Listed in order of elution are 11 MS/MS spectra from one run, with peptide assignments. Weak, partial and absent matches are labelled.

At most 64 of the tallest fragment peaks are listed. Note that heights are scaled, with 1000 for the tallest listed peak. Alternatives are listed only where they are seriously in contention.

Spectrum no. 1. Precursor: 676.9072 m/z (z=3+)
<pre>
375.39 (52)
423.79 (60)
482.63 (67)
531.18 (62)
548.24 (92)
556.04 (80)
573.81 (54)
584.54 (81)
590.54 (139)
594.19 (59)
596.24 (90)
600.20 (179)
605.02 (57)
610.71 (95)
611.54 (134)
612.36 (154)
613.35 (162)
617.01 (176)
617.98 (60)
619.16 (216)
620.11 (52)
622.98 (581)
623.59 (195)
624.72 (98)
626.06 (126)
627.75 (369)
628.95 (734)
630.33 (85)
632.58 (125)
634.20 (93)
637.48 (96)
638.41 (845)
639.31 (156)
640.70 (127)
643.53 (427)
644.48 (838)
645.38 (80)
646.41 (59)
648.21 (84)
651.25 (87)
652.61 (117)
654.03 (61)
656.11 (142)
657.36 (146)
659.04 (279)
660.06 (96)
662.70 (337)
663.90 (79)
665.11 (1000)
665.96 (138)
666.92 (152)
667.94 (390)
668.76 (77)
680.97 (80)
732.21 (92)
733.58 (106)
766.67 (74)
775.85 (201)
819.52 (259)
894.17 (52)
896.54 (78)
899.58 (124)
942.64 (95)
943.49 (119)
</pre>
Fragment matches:
* 634.20 = y5
* 375.39 = y6^2
* 584.54 = y10^2
* 775.85 = y13^2
* 819.52 = y14^2
* 899.58 = y15^2
* 628.95 = y16^3
* 640.70 = b12^2
* 894.17 = y16-98^2
* 548.24 = b6-18
* 732.21 = y12^2 or y6-17
* 644.48 = prec-98^3
Match: GSSC[Carbamidomethyl]SSS[Phospho]ETSDDDSESRR, 0.30 / GSSC[Carbamidomethyl]SSSETS[Phospho]DDDSESRR, 0.20 / GSSC[Carbamidomethyl]SSSETSDDDSES[Phospho]RR, 0.20 / GSSC[Carbamidomethyl]SSSETSDDDS[Phospho]ESRR, 0.15

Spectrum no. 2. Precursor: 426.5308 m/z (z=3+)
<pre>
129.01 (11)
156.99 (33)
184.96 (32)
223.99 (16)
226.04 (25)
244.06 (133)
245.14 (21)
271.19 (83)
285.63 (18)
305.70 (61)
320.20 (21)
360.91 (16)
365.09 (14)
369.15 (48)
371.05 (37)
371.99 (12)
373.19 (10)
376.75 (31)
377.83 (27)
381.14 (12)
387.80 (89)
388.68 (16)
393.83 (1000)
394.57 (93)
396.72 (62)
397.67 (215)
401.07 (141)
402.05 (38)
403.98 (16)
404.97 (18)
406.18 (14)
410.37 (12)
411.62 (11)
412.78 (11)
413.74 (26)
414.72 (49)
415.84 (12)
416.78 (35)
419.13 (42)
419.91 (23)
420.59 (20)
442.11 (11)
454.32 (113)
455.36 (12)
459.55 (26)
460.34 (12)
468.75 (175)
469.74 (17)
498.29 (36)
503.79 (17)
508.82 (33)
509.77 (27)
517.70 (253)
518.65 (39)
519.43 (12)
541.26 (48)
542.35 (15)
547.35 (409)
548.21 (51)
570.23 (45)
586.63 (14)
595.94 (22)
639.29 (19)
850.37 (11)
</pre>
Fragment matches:
* 244.06 = y2
* 541.26 = y5
* 271.19 = y5^2
* 454.32 = y8^2
* 547.35 = y10^2
* 595.94 = y11^2
* 397.67 = y11^3
* 184.96 = b2
* 371.05 = b4
* 570.23 = b6
* 517.70 = b10^2
* 226.04 = y2-18
* 305.70 = y6-98^2
* 498.29 = y10-98^2
* 639.29 = b7-98
* 320.20 = b7-98^2
* 468.75 = b10-98^2
* 156.99 = a2
* 393.83 = prec-98^3
* 420.59 = prec-18^3
* 371.99 = b4 M+1
* 542.35 = y5 M+1
Match: SPGEAKS[Phospho]PAEPK, 0.99
Matched intensity: 70%; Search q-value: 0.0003

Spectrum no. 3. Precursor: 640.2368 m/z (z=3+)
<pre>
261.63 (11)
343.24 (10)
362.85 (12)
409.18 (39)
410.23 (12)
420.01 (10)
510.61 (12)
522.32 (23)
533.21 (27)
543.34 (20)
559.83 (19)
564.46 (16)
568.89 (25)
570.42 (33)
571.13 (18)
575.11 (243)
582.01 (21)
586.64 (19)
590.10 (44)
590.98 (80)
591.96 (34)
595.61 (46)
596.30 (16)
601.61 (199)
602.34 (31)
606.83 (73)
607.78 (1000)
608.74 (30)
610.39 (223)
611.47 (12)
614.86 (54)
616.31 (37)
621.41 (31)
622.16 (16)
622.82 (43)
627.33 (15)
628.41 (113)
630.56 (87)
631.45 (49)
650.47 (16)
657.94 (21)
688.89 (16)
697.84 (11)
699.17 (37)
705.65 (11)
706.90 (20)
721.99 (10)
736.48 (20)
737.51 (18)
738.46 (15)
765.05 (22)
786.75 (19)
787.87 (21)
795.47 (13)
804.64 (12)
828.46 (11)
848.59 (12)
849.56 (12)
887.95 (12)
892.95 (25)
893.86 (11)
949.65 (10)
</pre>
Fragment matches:
* 409.18 = y3
* 522.32 = y4
* 699.17 = b13^2
* 607.78 = prec-98^3
* 410.23 = y3 M+1
Match: GSSDGRGS[Phospho]DS[Phospho]ESDLPHR, 0.35 / GSSDGRGS[Phospho]DSES[Phospho]DLPHR, 0.25 / GSS[Phospho]DGRGSDS[Phospho]ESDLPHR, 0.10 / GSSDGRGSDS[Phospho]ES[Phospho]DLPHR, 0.05

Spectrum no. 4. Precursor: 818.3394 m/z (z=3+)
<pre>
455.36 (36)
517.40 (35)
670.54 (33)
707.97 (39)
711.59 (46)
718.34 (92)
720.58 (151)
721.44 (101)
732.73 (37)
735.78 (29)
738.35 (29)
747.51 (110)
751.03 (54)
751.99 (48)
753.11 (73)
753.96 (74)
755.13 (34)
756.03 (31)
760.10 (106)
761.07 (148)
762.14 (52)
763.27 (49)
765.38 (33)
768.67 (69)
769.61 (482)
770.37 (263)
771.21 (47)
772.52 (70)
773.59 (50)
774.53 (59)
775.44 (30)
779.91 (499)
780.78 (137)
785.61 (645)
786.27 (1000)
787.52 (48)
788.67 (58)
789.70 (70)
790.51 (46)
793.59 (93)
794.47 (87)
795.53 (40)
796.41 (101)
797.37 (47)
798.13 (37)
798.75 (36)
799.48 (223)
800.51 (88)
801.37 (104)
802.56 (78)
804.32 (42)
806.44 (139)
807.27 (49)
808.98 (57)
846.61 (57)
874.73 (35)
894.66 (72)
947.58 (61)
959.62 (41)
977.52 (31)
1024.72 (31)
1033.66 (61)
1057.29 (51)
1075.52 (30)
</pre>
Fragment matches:
* 718.34 = y7
* 779.91 = y22^3
* 769.61 = b22^3
* 785.61 = prec-98^3
Match: DSGKGDSDFNDS[Phospho]DSDISGDALKK, 0.30 / DS[Phospho]GKGDSDFNDSDSDISGDALKK, 0.25 / DSGKGDS[Phospho]DFNDSDSDISGDALKK, 0.20 / DSGKGDSDFNDSDS[Phospho]DISGDALKK, 0.10

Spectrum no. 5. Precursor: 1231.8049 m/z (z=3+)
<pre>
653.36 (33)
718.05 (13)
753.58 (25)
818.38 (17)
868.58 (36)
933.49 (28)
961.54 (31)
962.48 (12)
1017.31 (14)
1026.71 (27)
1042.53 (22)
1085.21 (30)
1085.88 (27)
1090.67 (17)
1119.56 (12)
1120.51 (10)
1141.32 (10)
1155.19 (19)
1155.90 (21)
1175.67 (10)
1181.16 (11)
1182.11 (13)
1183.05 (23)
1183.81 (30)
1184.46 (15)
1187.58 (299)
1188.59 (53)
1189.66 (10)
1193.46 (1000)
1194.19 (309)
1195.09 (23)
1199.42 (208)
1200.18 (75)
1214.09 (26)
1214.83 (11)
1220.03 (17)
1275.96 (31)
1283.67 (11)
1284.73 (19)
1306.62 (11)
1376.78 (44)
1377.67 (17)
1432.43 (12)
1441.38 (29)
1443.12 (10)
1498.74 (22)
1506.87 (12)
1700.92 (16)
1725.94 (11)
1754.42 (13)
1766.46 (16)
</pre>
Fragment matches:
* 933.49 = y8
* 653.36 = y12^2
* 753.58 = y14^2
* 868.58 = y16^2
* 961.54 = y18^2
* 1376.78 = y25^2
* 1441.38 = y26^2
* 1498.74 = y27^2
* 1085.21 = y29^3
* 1085.88 = b19-18^2
* 1199.42 = prec-98^3
Match: EGS[Phospho]SEKDEGEQEEEEGETEAEGEGEEAEAKEEK, 0.45 / EGSS[Phospho]EKDEGEQEEEEGETEAEGEGEEAEAKEEK, 0.45

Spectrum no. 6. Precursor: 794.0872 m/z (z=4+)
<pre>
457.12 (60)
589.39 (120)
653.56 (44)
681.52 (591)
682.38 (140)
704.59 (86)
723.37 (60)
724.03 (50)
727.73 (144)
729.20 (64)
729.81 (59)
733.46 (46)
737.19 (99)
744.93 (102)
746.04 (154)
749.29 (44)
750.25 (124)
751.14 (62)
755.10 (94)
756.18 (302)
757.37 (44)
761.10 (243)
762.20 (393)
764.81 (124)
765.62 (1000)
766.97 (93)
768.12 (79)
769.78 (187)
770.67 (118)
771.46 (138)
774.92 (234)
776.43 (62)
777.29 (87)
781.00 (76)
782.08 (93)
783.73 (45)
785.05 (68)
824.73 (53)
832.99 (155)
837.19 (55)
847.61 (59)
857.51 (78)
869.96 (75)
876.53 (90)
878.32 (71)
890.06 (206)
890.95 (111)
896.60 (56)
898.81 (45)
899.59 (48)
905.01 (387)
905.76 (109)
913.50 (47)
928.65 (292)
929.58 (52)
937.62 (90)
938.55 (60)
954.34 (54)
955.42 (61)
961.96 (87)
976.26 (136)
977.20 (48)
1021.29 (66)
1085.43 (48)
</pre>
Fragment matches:
* 876.53 = y7
* 847.61 = y13^2
* 681.52 = y17^3
* 737.19 = y18^3
* 832.99 = y21^3
* 905.01 = y23^3
* 976.26 = y25^3
* 878.32 = b8
* 769.78 = prec-98^4
Match: C[Carbamidomethyl]SDVSELSSS[Phospho]PPGPYHQEPYMSKPEER, 0.50 / C[Carbamidomethyl]S[Phospho]DVSELSSSPPGPYHQEPYMSKPEER, 0.15 / C[Carbamidomethyl]SDVS[Phospho]ELSSSPPGPYHQEPYMSKPEER, 0.15 / C[Carbamidomethyl]SDVSELSS[Phospho]SPPGPYHQEPYMSKPEER, 0.10

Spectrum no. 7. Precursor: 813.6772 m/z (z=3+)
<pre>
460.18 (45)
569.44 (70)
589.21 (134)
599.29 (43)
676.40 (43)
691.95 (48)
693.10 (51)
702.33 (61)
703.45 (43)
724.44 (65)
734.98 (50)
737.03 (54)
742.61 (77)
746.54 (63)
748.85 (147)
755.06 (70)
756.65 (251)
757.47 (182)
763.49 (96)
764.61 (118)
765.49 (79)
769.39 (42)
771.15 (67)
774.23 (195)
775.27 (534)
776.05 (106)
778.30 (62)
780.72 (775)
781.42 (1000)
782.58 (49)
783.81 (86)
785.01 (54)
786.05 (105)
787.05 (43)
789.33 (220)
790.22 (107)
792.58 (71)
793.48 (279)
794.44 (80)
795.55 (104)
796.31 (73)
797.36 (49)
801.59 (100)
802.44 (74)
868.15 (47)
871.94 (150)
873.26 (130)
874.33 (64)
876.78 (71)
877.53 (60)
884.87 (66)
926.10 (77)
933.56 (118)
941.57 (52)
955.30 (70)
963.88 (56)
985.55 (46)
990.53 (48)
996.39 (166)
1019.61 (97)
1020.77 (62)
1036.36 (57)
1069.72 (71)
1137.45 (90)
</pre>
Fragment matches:
* 460.18 = y5
* 589.21 = y6
* 873.26 = y9
* 1036.36 = y10
* 1137.45 = y11
* 569.44 = y11^2
* 871.94 = y16^2
* 783.81 = b13^2
* 599.29 = b6-98
* 734.98 = b13-98^2
* 763.49 = b14-98^2
* 876.78 = b16-98^2
* 941.57 = b17-98^2
* 775.27 = b13-18^2 or b13-17^2
* 781.42 = prec-98^3
* 874.33 = y9 M+1
Match: SDVS[Phospho]DIS[Phospho]THTVTYGNIEGNAAK, 0.35 / S[Phospho]DVSDIS[Phospho]THTVTYGNIEGNAAK, 0.20 / SDVS[Phospho]DISTHT[Phospho]VTYGNIEGNAAK, 0.10 / SDVS[Phospho]DIST[Phospho]HTVTYGNIEGNAAK, 0.05

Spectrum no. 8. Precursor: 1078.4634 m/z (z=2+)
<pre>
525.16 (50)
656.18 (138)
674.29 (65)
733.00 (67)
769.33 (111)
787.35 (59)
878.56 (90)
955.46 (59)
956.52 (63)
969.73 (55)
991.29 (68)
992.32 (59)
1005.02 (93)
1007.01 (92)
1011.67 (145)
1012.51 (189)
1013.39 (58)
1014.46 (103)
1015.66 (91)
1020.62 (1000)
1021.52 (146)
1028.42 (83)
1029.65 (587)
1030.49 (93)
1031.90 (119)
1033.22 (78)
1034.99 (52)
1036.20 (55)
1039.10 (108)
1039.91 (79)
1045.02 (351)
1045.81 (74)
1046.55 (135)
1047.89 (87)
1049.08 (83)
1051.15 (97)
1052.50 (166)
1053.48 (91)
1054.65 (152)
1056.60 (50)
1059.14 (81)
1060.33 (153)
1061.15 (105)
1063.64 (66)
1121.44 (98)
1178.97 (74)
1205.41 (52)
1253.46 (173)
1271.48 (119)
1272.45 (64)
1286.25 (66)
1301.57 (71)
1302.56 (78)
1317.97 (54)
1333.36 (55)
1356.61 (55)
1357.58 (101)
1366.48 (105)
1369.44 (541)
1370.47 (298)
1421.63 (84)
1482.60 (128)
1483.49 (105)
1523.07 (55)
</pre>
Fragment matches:
* 1014.46 = y8
* 1369.44 = y11
* 1482.60 = y12
* 878.56 = y14^2
* 674.29 = b6
* 787.35 = b7
* 1271.48 = y11-98
* 656.18 = b6-18
* 769.33 = b7-18
* 956.52 = b17-98^2
* 1029.65 = prec-98^2
* 1370.47 = y11 M+1
* 1483.49 = y12 M+1
Match: ISEASWLPEEHYSSS[Phospho]PEK, 0.50 / ISEASWLPEEHYS[Phospho]SSPEK, 0.25 / ISEASWLPEEHYSS[Phospho]SPEK, 0.15

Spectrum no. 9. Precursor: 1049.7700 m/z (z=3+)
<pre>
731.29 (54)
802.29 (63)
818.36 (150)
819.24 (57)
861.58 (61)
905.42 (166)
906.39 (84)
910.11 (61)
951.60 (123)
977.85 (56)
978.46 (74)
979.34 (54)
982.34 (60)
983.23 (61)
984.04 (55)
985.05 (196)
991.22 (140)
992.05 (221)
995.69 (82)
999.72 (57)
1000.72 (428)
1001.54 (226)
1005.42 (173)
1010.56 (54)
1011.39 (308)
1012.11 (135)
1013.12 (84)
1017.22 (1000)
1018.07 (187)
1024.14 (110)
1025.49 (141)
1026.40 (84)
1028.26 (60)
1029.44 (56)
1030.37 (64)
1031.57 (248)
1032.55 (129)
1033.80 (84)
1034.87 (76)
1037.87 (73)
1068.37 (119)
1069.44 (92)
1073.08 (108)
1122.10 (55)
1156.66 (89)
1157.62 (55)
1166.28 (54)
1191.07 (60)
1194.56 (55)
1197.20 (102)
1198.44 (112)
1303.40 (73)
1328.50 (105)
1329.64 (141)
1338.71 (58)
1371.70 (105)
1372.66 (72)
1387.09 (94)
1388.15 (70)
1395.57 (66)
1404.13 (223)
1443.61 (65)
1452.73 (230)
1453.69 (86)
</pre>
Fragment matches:
* 731.29 = y6
* 818.36 = y7
* 905.42 = y8
* 1068.37 = y9
* 1328.50 = y11
* 1194.56 = b10
* 802.29 = b13^2
* 1122.10 = b18^2
* 1329.64 = b22^2
* 1387.09 = b23^2
* 1452.73 = b24^2
* 1025.49 = b9-98
* 861.58 = b15-98^2
* 1031.57 = b17-18^2
* 1073.08 = b18-98^2
* 1017.22 = prec-98^3
* 819.24 = y7 M+1
* 906.39 = y8 M+1
* 1026.40 = b9-98 M+1
* 1069.44 = y9 M+1
Match: LEETEVRS[Phospho]VAS[Phospho]NQSEMEYSSLQDMPK, 0.35 / LEET[Phospho]EVRSVAS[Phospho]NQSEMEYSSLQDMPK, 0.25 / LEETEVRS[Phospho]VASNQS[Phospho]EMEYSSLQDMPK, 0.20 / LEET[Phospho]EVRSVASNQS[Phospho]EMEYSSLQDMPK, 0.15

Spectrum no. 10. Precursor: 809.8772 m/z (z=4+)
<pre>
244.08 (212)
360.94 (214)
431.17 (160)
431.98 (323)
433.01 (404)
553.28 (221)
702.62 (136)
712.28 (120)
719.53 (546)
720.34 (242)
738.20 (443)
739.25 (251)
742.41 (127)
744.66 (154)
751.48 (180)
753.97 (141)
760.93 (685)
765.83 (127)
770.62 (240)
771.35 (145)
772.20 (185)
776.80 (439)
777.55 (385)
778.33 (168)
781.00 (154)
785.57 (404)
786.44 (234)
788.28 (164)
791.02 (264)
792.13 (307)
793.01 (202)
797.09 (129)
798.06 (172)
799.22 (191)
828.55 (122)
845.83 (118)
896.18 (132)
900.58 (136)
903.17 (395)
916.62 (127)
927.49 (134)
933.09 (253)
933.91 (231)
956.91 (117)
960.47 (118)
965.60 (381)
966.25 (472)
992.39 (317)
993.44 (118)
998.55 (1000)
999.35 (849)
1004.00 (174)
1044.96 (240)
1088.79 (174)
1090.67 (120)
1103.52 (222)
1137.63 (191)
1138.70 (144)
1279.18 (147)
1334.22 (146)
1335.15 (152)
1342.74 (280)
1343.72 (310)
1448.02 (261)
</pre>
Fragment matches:
* 244.08 = y2
* 553.28 = y5
* 742.41 = y13^2
* 719.53 = b7
* 1103.52 = b11
* 1090.67 = b20^2
* 1342.74 = b24^2
* 828.55 = y7 or b16-98^2
* 785.57 = prec-98^4
* 720.34 = b7 M+1
Match: VQPPSPLPSSIDS[Phospho]NSS[Phospho]PEEATQFQPIVPK, 0.20 / VQPPSPLPSSIDSNSS[Phospho]PEEAT[Phospho]QFQPIVPK, 0.15 / VQPPSPLPSSIDSNS[Phospho]S[Phospho]PEEATQFQPIVPK, 0.10 / VQPPSPLPSS[Phospho]IDSNSS[Phospho]PEEATQFQPIVPK, 0.10

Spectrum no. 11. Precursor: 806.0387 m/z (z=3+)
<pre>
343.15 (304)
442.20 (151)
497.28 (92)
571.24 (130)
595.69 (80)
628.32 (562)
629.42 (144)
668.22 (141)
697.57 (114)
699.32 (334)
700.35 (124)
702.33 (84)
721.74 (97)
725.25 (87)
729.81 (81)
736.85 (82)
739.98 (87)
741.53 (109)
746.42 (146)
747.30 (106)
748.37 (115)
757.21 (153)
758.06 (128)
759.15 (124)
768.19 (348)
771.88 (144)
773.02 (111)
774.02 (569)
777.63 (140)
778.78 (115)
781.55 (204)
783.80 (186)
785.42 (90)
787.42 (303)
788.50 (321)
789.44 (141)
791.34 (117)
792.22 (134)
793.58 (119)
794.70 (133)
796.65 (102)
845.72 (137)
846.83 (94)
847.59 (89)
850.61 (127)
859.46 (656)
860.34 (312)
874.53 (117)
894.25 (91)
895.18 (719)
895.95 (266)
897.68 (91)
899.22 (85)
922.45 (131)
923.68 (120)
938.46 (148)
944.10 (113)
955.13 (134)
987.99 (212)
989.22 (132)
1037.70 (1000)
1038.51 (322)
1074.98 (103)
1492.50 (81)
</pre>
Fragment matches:
* 343.15 = y3
* 442.20 = y4
* 571.24 = y5
* 628.32 = y6
* 699.32 = y7
* 771.88 = y15^2
* 746.42 = b14^2
* 859.46 = b16^2
* 895.18 = b17^2
* 987.99 = b19^2
* 1037.70 = b20^2
* 697.57 = b14-98^2
* 874.53 = b18-98^2
* 629.42 = y6 M+1
* 700.35 = y7 M+1
Match: T[Phospho]ALPTS[Phospho]GSSTGELELLAGEVPAR, 0.15 / T[Phospho]ALPTSGS[Phospho]STGELELLAGEVPAR, 0.10 / T[Phospho]ALPTSGSS[Phospho]TGELELLAGEVPAR, 0.10 / TALPTS[Phospho]GSS[Phospho]TGELELLAGEVPAR, 0.10

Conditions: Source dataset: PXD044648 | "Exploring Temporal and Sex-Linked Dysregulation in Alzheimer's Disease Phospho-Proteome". Sample species: Mus musculus. Sample details: material: hippocampus; time: 9 months of age; extract: TiO2-enriched phosphopeptides. The proteins were cleaved with trypsin. Run on LTQ Orbitrap Elite, fragmented with CID. Fragment m/z values are accurate only to about 0.5.